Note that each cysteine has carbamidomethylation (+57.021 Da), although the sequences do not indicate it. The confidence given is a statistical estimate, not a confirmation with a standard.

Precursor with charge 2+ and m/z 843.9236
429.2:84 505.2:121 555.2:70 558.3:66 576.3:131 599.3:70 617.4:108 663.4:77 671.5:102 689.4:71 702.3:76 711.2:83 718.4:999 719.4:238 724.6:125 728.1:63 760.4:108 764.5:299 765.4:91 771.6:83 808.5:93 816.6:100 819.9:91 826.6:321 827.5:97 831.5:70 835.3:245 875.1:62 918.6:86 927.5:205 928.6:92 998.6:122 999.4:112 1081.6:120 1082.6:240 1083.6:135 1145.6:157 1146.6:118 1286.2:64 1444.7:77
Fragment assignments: 505.2 -> y4, 576.3 -> y5 +A, 663.4 -> y6 +S, 764.5 -> y7 +T, 927.5 -> y8 +Y, 998.6 -> y9 +A, 1145.6 -> y10 +F, 429.2 -> b4, 689.4 -> b6 +IF, 760.4 -> b7 +A, 558.3 -> y5-H2O, 671.5 -> b6-H2O, 835.3 -> precursor-H2O 2+, 765.4 -> y7 isotope, 928.6 -> y8 isotope, 1146.6 -> y10 isotope
Best hit: IISDIFAYTSANM(+15.99)PK 99%
Modifications: oxidation on M13 | Elemental formula: C76H119N17O24S | Mass error: -0.5 ppm | Explained intensity: 37% | Backbone bonds with an ion: 8 of 14 | Species: Cutibacterium granulosum | Precursor neutral mass: 1685.833 Da | Residues whose order the peaks leave open: I1-D4, N12-K15

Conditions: Taxonomy: Cutibacterium granulosum DSM 20700. The protease here was trypsin. Mass spectrometer Orbitrap Fusion Lumos, fragmentation CID. Fragment masses are of low resolution, good to about 0.5 m/z.